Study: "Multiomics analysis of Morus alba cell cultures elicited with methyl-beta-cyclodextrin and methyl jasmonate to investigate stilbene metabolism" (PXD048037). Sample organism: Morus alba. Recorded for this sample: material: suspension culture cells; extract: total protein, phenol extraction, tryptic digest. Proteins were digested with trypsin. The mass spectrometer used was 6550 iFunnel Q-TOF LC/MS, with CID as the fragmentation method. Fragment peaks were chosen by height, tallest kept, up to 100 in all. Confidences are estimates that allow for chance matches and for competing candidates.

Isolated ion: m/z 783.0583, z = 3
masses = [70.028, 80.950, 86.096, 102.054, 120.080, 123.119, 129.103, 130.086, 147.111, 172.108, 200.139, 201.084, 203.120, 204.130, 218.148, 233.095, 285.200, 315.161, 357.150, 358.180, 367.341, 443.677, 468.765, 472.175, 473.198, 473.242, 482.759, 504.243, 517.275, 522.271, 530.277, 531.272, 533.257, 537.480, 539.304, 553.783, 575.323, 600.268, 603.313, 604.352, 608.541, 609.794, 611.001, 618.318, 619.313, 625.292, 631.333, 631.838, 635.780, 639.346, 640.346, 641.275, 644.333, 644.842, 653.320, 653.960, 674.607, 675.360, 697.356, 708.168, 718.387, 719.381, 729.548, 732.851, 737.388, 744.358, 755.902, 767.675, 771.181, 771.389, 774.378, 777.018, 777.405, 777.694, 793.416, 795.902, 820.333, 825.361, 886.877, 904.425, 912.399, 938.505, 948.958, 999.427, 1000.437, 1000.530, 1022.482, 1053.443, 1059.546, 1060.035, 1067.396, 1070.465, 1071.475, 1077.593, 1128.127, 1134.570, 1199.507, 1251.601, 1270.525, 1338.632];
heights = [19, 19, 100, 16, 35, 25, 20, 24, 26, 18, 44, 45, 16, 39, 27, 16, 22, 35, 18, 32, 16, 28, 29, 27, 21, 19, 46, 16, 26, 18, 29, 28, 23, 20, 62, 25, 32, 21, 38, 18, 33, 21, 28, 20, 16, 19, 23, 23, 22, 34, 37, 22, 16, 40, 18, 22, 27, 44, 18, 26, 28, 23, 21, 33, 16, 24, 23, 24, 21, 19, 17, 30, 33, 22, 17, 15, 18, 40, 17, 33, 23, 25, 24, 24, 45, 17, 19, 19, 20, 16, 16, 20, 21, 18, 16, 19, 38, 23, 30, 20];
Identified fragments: 147.111 is y1 +K; 825.361 is y7; 912.399 is y8 +S; 999.427 is y9 +S; 1070.465 is y10 +A; 1199.507 is y11 +E; 600.268 is y11^2+; 1270.525 is y12 +A; 635.780 is y12^2+; 737.388 is b6; 482.759 is b9^2+ +GGL; 1077.593 is b10 +L; 539.304 is b10^2+; 639.346 is b12^2+ +AE; 718.387 is b14^2+ +AS; 129.103 is y1-H2O; 130.086 is y1-NH3; 1053.443 is y10-NH3; 719.381 is b6-H2O; 86.096 is L/I immonium; 102.054 is E immonium; 120.080 is F immonium; 1071.475 is y10 isotope
Suggested sequence: K[Carbamyl]LDSHLGGLLAEASSEEDFTGK
Confidence: 25%
Close rivals: [Carbamyl]-KLDSHLGGLLAEASSEEDFTGK, probability 15%
Neutral mass: 2346.153 Da